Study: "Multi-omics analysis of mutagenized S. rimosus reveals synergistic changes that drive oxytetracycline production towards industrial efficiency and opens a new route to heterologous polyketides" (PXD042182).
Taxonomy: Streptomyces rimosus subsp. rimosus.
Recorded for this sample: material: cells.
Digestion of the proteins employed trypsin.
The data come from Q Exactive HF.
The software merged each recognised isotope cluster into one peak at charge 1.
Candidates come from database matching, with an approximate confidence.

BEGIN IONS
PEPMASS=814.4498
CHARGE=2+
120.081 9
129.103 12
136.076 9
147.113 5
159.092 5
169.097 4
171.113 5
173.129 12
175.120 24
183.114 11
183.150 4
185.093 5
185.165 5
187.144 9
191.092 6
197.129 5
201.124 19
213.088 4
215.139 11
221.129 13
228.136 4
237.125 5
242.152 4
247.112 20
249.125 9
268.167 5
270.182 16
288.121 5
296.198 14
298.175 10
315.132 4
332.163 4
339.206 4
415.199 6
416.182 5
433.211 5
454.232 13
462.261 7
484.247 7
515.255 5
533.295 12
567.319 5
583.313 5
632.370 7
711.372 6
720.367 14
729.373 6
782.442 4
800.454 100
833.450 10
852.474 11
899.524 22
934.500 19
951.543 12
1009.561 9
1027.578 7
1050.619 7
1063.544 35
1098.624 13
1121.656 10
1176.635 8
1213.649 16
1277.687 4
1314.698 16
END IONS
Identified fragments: y1 (147.113) | y4 (462.261) | y5 (533.295) | y6 (632.370) | y8 (800.454) | y9 (899.524) | y10 (1027.578) | y11 (1098.624) | y12 (1213.649) | y13 (1314.698) | b2 (201.124) | b7 (729.373) | y1-H2O (129.103) | y8-H2O (782.442) | y10-H2O (1009.561) | b2-H2O (183.114) | b3-H2O (296.198) | b6-H2O (583.313) | b7-H2O (711.372) | a2 (173.129) | int PA (169.097) | int AV (171.113) | int TL-CO (187.144) | int VP (197.129) | int TL (215.139) | int QV (228.136) | int AVA (242.152) | int VPA (268.167) | int TDA (288.121) | int DAQ (315.132) | int PAVA (339.206) | int TDAQ (416.182) | int PAVAD (454.232) | int PAVADL (567.319)
Suggested sequence: VTLTDAQVPAVADLSK
Estimated confidence: 99%
Chemical formula: C71H122N18O25 | Calculated monoisotopic mass: 1626.8829 Da | Precursor mass error: +1.3 ppm | Matched intensity: 56% | Backbone bonds with an ion: 11 of 15 | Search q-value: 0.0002 | From protein: VCBS repeat-containing protein (SRIMR7_07500, A0ABY3YVY3) | Neutral mass: 1626.885 Da | Stretches of unproven order: V1-T2, P9-A10, D13-S15